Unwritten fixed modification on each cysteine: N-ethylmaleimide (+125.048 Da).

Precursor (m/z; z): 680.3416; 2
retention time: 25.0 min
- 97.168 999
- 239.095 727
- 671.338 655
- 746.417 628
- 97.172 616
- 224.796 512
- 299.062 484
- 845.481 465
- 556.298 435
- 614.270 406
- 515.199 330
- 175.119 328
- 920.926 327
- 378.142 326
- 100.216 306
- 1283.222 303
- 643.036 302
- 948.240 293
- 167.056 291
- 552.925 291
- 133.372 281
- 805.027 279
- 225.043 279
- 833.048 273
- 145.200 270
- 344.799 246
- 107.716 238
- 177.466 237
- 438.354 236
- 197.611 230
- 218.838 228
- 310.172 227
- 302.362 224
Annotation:
  175.119 y1 +R
  746.417 y6
  845.481 y7 +V
  556.298 y9^2 +EH
  378.142 b3 +(-17.03)-QHE
  515.199 b4 +H
  614.270 b5 +V
  671.338 precursor-18^2
Putative peptide: (-17.03)-QHEHVDKISQR, probability 99%
Chemical formula: C57H90N20O19
Calculated monoisotopic mass: 1358.6691 Da
Mass error: -0.3 ppm
Share of listed intensity explained: 29%
Cleavages seen: 5 of 10
From protein: THO complex subunit 2 (tho2, E2QCS8)
Location: 1010-1020
Organism: Drosophila melanogaster
Order taken from the database: Q1-H2, D6-Q10

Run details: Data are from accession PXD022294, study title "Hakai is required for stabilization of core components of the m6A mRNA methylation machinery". Species of origin: Drosophila melanogaster. Recorded for this sample: strain: S2R+; material: cells; genotype: control knockdown (lacZ dsRNA). Enzyme: trypsin. Tandem mass spectra were obtained on Q Exactive Plus by means of HCD fragmentation.